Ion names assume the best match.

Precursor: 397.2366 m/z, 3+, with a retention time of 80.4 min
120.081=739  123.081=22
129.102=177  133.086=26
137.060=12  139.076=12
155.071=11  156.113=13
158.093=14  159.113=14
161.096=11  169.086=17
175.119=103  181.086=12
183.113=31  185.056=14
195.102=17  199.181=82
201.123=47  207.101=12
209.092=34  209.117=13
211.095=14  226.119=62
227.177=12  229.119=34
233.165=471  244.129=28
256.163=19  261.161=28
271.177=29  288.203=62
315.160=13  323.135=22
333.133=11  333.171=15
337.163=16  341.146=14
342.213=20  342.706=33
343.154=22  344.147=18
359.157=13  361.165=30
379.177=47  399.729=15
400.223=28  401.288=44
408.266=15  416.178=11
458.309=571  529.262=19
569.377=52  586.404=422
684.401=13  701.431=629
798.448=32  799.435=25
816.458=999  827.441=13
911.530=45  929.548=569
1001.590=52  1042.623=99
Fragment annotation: {"175.119": "y(1)", "288.203": "y(2)", "401.288": "y(3)", "458.309": "y(4)", "586.404": "y(5)", "701.431": "y(6)", "816.458": "y(7)", "929.548": "y(8)", "1042.623": "y(9)", "261.161": "b(2)", "158.093": "y(1)-NH3", "271.177": "y(2)-NH3", "569.377": "y(5)-NH3", "684.401": "y(6)-NH3", "342.213": "y(6)-H2O++", "342.706": "y(6)-NH3++", "798.448": "y(7)-H2O", "799.435": "y(7)-NH3", "399.729": "y(7)-H2O++", "400.223": "y(7)-NH3++", "911.530": "y(8)-H2O", "233.165": "a(2)", "199.181": "internal II-CO", "201.123": "internal ID-CO", "227.177": "internal II", "229.119": "internal ID", "244.129": "internal DK", "344.147": "internal IDD", "359.157": "internal DDK", "416.178": "internal DDKG", "120.081": "F immonium"}
Sequence: FIIDDKGILR - 0.99
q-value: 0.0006; Order not fixed by the main ion series: none

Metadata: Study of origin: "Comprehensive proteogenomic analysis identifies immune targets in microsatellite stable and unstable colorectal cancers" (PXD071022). Source species: Homo sapiens. Sample conditions: material: primary tumor tissue (colon); clinical group: colorectal adenocarcinoma; extract: HLA class I peptides (W6/32 immunoprecipitation). No protease step here; the peptides were measured undigested. Which instrument? Orbitrap Ascend.